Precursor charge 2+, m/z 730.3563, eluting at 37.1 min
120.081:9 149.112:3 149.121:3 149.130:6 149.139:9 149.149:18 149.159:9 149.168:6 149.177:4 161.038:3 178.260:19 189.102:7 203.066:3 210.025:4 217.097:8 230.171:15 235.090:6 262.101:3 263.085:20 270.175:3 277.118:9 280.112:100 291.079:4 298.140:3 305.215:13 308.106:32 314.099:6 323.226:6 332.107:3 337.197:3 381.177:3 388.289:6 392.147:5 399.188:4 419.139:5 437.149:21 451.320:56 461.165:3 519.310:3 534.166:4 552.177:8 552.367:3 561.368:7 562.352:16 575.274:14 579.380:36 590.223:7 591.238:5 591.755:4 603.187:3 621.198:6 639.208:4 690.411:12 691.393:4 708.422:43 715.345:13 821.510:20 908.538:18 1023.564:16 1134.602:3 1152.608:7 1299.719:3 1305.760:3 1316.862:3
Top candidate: C[Carbamidomethyl]FEDSLEQK[TMTpro]
Assignment confidence: confident, 99%
Elemental formula: C56[13C]7H99N13[15N]2O22S | Share of listed intensity explained: 66% | Bonds covered: 7 of 8 | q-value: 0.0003 | Protein's organism: Mus musculus | Measured neutral mass: 1458.698 Da | Order taken from the database: C1-F2
Fragment matches:
451.32 y(1)
579.38 y(2)
708.42 y(3)
821.51 y(4)
908.54 y(5)
1023.56 y(6)
1152.61 y(7)
308.11 b(2)
437.15 b(3)
552.18 b(4)
639.21 b(5)
561.37 y(2)-H2O
562.35 y(2)-NH3
690.41 y(3)-H2O
691.39 y(3)-NH3
1134.60 y(7)-H2O
419.14 b(3)-H2O
534.17 b(4)-H2O
621.20 b(5)-H2O
280.11 a(2)
203.07 int DS
277.12 int FE
314.10 int EDS-H2O
332.11 int EDS
392.15 int FED
120.08 immonium F
305.22 tag ion

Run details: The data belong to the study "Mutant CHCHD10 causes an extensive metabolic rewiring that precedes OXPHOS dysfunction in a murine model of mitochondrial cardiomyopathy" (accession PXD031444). The sample was prepared from Mus musculus. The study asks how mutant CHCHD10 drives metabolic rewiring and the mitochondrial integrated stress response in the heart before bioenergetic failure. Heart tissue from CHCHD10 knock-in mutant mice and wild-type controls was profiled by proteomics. Experimental condition: material: heart. The digest was prepared with trypsin. The measurements used Orbitrap Fusion Lumos as the mass spectrometer and HCD for fragmentation.